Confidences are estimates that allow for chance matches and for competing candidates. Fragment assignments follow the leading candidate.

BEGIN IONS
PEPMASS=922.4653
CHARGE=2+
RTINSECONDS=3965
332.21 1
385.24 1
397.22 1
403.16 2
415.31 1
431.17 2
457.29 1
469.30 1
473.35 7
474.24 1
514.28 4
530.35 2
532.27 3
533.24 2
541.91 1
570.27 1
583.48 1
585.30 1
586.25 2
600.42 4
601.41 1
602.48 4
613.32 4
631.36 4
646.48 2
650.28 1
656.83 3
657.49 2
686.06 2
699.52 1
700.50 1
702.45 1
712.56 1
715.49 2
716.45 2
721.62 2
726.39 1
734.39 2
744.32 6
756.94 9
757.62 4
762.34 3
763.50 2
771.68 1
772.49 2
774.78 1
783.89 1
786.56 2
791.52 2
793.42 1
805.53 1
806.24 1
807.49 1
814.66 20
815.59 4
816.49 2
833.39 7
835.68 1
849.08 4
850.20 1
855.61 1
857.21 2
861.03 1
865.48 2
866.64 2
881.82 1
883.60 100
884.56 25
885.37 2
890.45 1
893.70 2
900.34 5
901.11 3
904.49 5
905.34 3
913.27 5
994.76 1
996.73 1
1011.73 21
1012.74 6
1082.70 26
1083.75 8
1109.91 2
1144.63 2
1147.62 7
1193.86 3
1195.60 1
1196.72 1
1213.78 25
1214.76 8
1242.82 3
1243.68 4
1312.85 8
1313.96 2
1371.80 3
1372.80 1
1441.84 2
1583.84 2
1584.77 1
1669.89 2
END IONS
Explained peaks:
m/z 473.35: y4
m/z 602.48: y5 +E
m/z 786.56: y7 +AI
m/z 883.60: y8 +P
m/z 1011.73: y9 +K
m/z 1082.70: y10 +A
m/z 1213.78: y11 +M
m/z 1312.85: y12 +V
m/z 1441.84: y13 +E
m/z 756.94: y14++ +A
m/z 814.66: y15++ +D
m/z 403.16: b4
m/z 532.27: b5 +E
m/z 631.36: b6 +V
m/z 762.34: b7 +M
m/z 833.39: b8 +A
m/z 1242.82: b12
m/z 1371.80: b13 +E
m/z 866.64: y8-NH3
m/z 514.28: b5-H2O
m/z 613.32: b6-H2O
m/z 744.32: b7-H2O
m/z 474.24: y4 isotope
m/z 763.50: b7 isotope
m/z 884.56: y8 isotope
m/z 1012.74: y9 isotope
m/z 1083.75: y10 isotope
m/z 1214.76: y11 isotope
m/z 1313.96: y12 isotope
m/z 1372.80: b13 isotope
ID: TDDAEVMAKPAIEGIQR - 99%
Chemical formula: C77H130N22O28S
Error: +0.8 ppm
Bonds covered: 11 of 16
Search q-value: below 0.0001
Source protein: Oxidoreductase family protein (NWMN_0321, A0A0H3K658)
Protein positions: 91-107
Protein's organism: Staphylococcus aureus
Measured neutral mass: 1842.916 Da

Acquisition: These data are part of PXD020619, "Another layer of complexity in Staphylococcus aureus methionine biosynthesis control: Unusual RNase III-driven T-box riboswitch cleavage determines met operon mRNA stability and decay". The sample was prepared from Staphylococcus aureus subsp. aureus str. Newman. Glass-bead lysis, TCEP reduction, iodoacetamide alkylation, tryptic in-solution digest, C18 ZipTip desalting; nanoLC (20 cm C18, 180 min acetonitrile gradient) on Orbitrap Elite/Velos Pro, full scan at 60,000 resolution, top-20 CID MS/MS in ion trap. Experimental condition: strain: Newman; material: cells; medium: chemically defined medium without methionine; treatment: methionine addition after methionine deprivation; dose: 10 mM methionine; time: 240 min after methionine addition; method: Orbitrap Elite, label-free. Protease used: trypsin. Fragmentation used: CID. The fragment scans are low resolution (about ±0.5 m/z).